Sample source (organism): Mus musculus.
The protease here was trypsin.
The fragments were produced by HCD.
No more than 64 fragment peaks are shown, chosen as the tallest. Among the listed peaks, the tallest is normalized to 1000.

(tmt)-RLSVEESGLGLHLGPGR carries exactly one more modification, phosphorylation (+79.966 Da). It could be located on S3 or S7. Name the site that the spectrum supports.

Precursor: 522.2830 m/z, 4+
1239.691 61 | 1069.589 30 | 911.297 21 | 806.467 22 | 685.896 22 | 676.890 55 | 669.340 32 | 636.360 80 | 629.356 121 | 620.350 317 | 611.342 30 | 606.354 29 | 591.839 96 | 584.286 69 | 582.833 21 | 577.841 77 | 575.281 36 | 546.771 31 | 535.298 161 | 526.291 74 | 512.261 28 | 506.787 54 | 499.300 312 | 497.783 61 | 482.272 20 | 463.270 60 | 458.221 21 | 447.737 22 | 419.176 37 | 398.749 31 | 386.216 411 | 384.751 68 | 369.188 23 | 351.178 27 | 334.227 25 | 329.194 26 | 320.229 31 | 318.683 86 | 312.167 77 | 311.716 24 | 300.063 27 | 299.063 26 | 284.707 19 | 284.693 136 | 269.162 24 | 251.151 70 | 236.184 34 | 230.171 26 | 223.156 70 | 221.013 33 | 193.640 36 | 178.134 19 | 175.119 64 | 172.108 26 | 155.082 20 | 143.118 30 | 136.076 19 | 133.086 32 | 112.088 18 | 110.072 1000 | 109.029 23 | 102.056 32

The assignment to S3 agrees with b5++ at 447.737 and b6++ at 512.261, while the assignment to S7 does not. site: S3 | peptide: (tmt)-RLS(ph)VEESGLGLHLGPGR.

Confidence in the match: 0.99
Annotated peaks:
175.119  y1
329.194  y3
386.216  y4
499.300  y5
636.360  y6
318.683  y6++
806.467  y8
193.640  b1++
447.737  b5++
512.261  b6++
584.286  b8++
669.340  b10++
312.167  y3-NH3
369.188  y4-NH3
482.272  y5-NH3
284.693  b3-H3PO4++
334.227  b4-H3PO4++
398.749  b5-H3PO4++
463.270  b6-H3PO4++
506.787  b7-H3PO4++
546.771  b7-H2O++
1069.589  b8-H3PO4
535.298  b8-H3PO4++
575.281  b8-H2O++
591.839  b9-H3PO4++
1239.691  b10-H3PO4
620.350  b10-H3PO4++
676.890  b11-H3PO4++
497.783  prec-H3PO4++++
155.082  GP internal
223.156  LH-CO internal
251.151  LH internal
102.056  E immonium
110.072  H immonium
112.088  R-NH3 immonium
230.171  whole tag